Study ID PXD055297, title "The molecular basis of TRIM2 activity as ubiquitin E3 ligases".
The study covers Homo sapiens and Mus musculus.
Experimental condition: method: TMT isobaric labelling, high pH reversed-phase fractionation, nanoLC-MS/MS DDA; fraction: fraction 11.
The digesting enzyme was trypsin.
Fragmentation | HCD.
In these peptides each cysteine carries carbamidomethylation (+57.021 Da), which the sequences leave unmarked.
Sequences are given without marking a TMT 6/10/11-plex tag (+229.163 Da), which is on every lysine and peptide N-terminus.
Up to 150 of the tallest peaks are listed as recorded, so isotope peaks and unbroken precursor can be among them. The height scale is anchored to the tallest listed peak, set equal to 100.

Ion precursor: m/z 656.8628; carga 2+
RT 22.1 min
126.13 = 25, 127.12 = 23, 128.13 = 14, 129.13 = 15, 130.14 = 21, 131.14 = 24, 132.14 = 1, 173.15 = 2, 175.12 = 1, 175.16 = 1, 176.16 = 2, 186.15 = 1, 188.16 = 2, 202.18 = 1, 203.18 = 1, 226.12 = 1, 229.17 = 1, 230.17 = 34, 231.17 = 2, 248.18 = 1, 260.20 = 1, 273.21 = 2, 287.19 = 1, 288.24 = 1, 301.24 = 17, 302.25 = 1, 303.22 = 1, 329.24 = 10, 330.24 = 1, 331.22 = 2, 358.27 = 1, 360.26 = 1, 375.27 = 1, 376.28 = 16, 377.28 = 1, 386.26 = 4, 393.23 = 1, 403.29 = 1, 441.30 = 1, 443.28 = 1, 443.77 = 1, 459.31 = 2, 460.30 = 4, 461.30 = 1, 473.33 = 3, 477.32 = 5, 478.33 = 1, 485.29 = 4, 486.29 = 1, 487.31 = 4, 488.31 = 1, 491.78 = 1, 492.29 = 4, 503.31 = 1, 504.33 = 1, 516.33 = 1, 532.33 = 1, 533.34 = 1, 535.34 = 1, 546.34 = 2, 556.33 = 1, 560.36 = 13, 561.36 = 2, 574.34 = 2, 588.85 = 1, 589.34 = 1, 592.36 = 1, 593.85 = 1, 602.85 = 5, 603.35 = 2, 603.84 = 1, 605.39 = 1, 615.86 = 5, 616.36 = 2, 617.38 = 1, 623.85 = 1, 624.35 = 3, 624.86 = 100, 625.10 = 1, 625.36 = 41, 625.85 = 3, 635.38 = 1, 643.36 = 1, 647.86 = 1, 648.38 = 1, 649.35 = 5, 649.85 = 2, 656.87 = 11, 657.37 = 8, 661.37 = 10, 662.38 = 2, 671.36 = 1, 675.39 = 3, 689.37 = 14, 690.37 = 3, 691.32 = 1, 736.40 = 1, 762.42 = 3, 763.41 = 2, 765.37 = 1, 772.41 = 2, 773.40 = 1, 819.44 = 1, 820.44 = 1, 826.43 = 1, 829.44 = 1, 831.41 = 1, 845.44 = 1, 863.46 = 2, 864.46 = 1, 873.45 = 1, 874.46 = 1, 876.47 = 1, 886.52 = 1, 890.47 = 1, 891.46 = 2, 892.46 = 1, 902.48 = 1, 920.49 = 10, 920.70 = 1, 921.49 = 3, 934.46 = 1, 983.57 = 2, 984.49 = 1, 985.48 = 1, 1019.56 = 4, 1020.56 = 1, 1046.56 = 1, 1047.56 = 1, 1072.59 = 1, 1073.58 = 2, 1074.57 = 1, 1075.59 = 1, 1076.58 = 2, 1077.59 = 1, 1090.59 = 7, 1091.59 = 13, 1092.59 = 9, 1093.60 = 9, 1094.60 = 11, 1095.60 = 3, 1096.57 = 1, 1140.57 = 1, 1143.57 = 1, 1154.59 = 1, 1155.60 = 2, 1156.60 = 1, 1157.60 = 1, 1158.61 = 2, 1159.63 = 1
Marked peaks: 126.13 = tag reporter, 127.12 = tag reporter, 128.13 = tag reporter, 129.13 = tag reporter, 130.14 = tag reporter, 131.14 = tag reporter, 132.14 = tag reporter 13C, 230.17 = cleaved tag, 231.17 = cleaved tag 13C, 301.24 = a1, 302.25 = a1 13C, 329.24 = b1, 330.24 = b1 13C, 358.27 = a2, 376.28 = y1, 377.28 = y1 13C, 386.26 = b2, 459.31 = a3, 460.30 = y2-NH3, 461.30 = y2-NH3 13C, 477.32 = y2, 478.33 = y2 13C, 487.31 = b3, 488.31 = b3 13C, 546.34 = a4, 556.33 = b4-H2O, 560.36 = y3-CH4SO, 561.36 = y3-CH4SO 13C, 574.34 = b4, 624.35 = y3, 624.86 = precursor-CH4SO++, 625.36 = precursor-CH4SO++ 13C, 647.86 = precursor-H2O++, 656.87 = precursor++, 657.37 = precursor++ 13C, 661.37 = a5, 662.38 = a5 13C, 671.36 = b5-H2O, 675.39 = y4-CH4SO, 689.37 = b5, 690.37 = b5 13C, 762.42 = y5-CH4SO, 763.41 = y5-CH4SO 13C, 772.41 = b6-CH4SO, 773.40 = b6-CH4SO 13C, 863.46 = y6-CH4SO, 864.46 = y6-CH4SO 13C, 873.45 = b7-CH4SO, 920.49 = y7-CH4SO, 921.49 = y7-CH4SO 13C, 984.49 = y7, 985.48 = y7 13C
Hits:
#1 VGTSDM[Oxidation]TK (99%)
Mods: oxidation on M6
Chemical formula: C49[13C]8H99N11[15N]2O19S
Precursor error: +0.0 ppm
Explained intensity: 74%
Bond coverage: 7 of 7
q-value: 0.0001
Source protein: Cation-independent mannose-6-phosphate receptor (Igf2r, Q07113)
Location: 2200-2207
Species: Mus musculus